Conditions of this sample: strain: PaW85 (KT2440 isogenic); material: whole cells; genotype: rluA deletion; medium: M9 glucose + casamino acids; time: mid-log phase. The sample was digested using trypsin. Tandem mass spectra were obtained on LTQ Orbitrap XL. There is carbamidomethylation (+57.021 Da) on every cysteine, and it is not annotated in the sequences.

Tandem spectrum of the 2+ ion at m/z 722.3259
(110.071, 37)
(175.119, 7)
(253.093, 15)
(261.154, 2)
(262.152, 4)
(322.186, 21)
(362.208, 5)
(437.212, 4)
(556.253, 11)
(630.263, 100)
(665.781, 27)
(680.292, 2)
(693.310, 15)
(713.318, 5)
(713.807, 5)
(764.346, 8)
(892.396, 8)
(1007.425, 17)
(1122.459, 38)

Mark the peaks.
175.119 y(1), 262.152 y(2), 556.253 y(4), 693.310 y(5), 764.346 y(6), 892.396 y(7), 1007.425 y(8), 1122.459 y(9), 630.263 y(10)++, 665.781 y(11)++, 322.186 b(3), 437.212 b(4), 680.292 b(6), 713.318 parent-H2O++, 713.807 parent-NH3++, 253.093 HD internal, 110.071 H immonium

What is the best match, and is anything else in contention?
LAHDDQAHYMSR [confident, 99%]

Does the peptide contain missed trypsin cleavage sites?
The peptide contains none.